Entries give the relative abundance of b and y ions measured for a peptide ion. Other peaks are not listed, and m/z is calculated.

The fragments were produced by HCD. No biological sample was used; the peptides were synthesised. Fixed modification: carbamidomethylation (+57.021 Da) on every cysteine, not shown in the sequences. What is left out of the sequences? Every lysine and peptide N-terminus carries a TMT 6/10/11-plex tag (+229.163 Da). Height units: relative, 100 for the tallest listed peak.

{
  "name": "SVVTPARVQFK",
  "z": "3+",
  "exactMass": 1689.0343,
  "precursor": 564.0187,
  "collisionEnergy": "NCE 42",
  "mz_array": [317.202, 376.276, 416.271, 453.790, 470.793, 515.339, 520.327, 523.344, 537.835, 584.356, 616.387, 637.893, 651.403, 687.427, 750.471, 784.477, 1074.662, 1175.710, 1274.778],
  "intensity_array": [76.0, 69.0, 82.0, 3.0, 17.0, 85.0, 2.0, 62.0, 15.0, 4.0, 100.0, 9.0, 41.0, 10.0, 28.0, 9.0, 7.0, 9.0, 2.0],
  "ann": ["b1", "y1", "b2", "y5^2", "b7^2", "b3", "b8^2", "y2", "y7^2", "b9^2", "b4", "y9^2", "y3", "y10^2", "y4", "b6", "y7", "y8", "y9"]
}

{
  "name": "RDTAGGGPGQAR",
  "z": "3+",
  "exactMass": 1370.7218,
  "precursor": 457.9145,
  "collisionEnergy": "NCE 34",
  "mz_array": [175.119, 193.639, 246.156, 251.153, 264.648, 293.159, 301.677, 337.195, 374.215, 385.699, 394.217, 422.727, 431.236, 436.223, 499.764, 528.289, 563.794, 585.310, 599.312, 642.332, 699.353, 770.390, 871.438],
  "intensity_array": [61.0, 8.0, 13.0, 100.0, 76.0, 27.0, 12.0, 12.0, 12.0, 14.0, 12.0, 53.0, 40.0, 11.0, 46.0, 42.0, 75.0, 68.0, 25.0, 23.0, 46.0, 24.0, 32.0],
  "ann": ["y1", "b1^2", "y2", "b2^2", "y5^2", "y6^2", "b3^2", "b4^2", "y3", "y9^2", "b6^2", "b7^2", "y4", "y10^2", "b9^2", "y5", "b10^2", "y6", "b11^2", "y7", "y8", "y9", "y10"]
}

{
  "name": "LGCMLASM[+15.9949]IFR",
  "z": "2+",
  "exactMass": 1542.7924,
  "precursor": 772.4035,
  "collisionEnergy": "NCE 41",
  "mz_array": [175.119, 322.187, 343.254, 400.276, 435.271, 560.306, 691.347, 804.431, 875.468, 962.500, 1109.536],
  "intensity_array": [59.0, 11.0, 40.0, 19.0, 13.0, 50.0, 100.0, 70.0, 56.0, 62.0, 8.0],
  "ann": ["y1", "y2", "b1", "b2", "y3", "b3", "b4", "b5", "b6", "b7", "b8"]
}